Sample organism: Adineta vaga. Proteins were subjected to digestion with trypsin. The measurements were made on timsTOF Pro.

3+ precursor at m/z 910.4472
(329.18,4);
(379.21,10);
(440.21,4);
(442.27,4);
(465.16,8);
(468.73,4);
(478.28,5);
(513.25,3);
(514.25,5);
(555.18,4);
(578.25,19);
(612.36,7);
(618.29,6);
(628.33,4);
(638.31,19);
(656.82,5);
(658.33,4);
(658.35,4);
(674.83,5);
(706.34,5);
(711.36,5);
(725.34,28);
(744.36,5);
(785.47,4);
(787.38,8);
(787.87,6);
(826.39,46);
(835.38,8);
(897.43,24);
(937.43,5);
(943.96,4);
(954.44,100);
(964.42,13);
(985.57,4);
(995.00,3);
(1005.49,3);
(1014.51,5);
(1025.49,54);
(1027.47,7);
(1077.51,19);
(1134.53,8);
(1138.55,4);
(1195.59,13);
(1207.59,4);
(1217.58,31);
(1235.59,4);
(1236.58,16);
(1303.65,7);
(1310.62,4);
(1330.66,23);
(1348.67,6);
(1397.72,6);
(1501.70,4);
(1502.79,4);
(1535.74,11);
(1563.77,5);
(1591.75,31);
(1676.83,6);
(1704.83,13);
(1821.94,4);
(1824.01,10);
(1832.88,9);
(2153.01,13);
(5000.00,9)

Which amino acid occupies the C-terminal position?
Arginine (R)

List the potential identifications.
DGEYLKEEIGTLADGLAGATSC(cam)VFGR (confident, 99%)

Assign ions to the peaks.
{"379.21": "y3", "440.21": "y8-H2O++", "465.16": "b4", "468.73": "y9-H2O++", "478.28": "y4", "513.25": "y10++", "578.25": "b5", "618.29": "b11++", "638.31": "y5", "674.83": "b12++", "706.34": "b6", "725.34": "y6", "787.38": "b15-H2O++", "787.87": "b15-NH3++", "826.39": "y7", "835.38": "b7", "897.43": "y8", "937.43": "y9-NH3", "943.96": "b19-NH3++", "954.44": "y9", "964.42": "b8", "1025.49": "y10", "1077.51": "b9", "1134.53": "b10", "1138.55": "y11", "1195.59": "y12", "1207.59": "a11", "1217.58": "b11-H2O", "1235.59": "b11", "1310.62": "y13", "1330.66": "b12-H2O", "1348.67": "b12", "1591.75": "b15", "1704.83": "b16", "1832.88": "b18"}

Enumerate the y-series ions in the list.
y3, y4, y5, y6, y7, y8, y9, y10, y11, y12 and y13.

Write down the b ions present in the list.
b4, b5, b6, b7, b8, b9, b10, b11, b12, b15, b16 and b18.

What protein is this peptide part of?
Uncharacterized protein (XAT740_LOCUS53785, A0A816E9J2, Adineta ricciae), residues 280 to 305.